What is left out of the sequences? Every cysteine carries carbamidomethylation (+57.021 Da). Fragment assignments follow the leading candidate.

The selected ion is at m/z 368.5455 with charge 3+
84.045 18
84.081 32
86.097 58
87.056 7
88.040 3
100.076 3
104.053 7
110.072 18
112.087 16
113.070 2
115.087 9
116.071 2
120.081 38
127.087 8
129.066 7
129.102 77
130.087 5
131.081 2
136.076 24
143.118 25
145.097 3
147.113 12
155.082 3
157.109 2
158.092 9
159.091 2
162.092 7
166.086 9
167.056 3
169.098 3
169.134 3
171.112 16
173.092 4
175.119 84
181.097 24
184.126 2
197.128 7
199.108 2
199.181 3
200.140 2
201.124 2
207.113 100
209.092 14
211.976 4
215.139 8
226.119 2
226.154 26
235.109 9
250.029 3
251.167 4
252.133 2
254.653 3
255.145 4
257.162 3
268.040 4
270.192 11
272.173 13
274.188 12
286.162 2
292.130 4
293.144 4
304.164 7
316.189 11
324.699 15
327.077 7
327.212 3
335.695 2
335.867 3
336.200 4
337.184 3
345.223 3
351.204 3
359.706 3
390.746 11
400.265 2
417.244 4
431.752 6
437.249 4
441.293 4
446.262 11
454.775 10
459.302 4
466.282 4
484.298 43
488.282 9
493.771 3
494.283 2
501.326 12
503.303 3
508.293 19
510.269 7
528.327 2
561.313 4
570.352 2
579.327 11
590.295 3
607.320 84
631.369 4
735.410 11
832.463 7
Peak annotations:
84.081,imm(K-NH3)
112.087,imm(R-NH3)
136.076,imm(Y)
143.118,a2
157.109,y1-H2O
158.092,y1-NH3
171.112,b2
175.119,y1
304.164,y5++
351.204,b4-H2O
493.771,y9-H2O++
510.269,y4
590.295,y5-NH3
607.320,y5
735.410,y6
832.463,y7
Assignment: VATPKPATYR
Certainty: confident
Modifications: none; Formula: C50H82N14O14; Mass error: +1.1 ppm; Intensity explained: 29%; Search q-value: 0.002; Protein match: FHA domain-containing protein (DPMN_065973, A0A9D3YWY0); Observed mass: 1102.615 Da

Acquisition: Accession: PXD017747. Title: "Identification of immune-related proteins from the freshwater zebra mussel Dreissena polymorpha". The sample comes from Dreissena polymorpha. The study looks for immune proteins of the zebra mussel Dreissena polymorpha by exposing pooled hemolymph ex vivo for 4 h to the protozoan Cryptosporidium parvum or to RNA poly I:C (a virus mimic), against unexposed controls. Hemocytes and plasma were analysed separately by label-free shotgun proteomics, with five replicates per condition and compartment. Proteins were proteolysed with trypsin. Mass spectrometer used: Q Exactive HF.